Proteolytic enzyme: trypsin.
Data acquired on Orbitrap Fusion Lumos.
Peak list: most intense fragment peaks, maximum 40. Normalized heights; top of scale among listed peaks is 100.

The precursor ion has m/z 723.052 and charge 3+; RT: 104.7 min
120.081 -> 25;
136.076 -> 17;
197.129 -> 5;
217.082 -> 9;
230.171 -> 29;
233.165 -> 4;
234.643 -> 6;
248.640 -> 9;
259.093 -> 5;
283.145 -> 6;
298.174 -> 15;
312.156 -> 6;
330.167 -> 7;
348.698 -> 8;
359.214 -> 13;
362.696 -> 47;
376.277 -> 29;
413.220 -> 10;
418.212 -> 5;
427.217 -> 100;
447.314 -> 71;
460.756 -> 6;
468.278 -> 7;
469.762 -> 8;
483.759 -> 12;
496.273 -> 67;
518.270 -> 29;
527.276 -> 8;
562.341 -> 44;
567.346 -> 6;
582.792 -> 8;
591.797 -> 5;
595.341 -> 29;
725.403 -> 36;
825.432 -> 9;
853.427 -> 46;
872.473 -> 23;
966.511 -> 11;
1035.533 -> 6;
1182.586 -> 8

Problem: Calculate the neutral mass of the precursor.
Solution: A neutral mass of 2166.134 Da follows from (m/z − 1.00728) × 3.

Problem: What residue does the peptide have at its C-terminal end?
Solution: Lysine [K].

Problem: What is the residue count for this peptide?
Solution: The peptide has 14 residues.

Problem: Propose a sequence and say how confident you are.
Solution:
- [+229.1629]-EHVEEISELFYDAK[+229.1629]	99%

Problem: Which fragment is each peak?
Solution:
376.277	y1
447.314	y2
562.341	y3
725.403	y4
872.473	y5
359.214	b1
496.273	b2
248.640	b2 2+
595.341	b3
298.174	b3 2+
362.696	b4 2+
853.427	b5
427.217	b5 2+
966.511	b6
483.759	b6 2+
527.276	b7 2+
1182.586	b8
591.797	b8 2+
418.212	b5-H2O 2+
1035.533	b7-H2O
518.270	b7-H2O 2+
582.792	b8-H2O 2+
468.278	a2
567.346	a3
825.432	a5
217.082	int SE
259.093	int EE
312.156	int EIS-H2O
330.167	int EIS
120.081	imm F
136.076	imm Y
230.171	cleaved tag

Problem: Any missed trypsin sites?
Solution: No missed sites.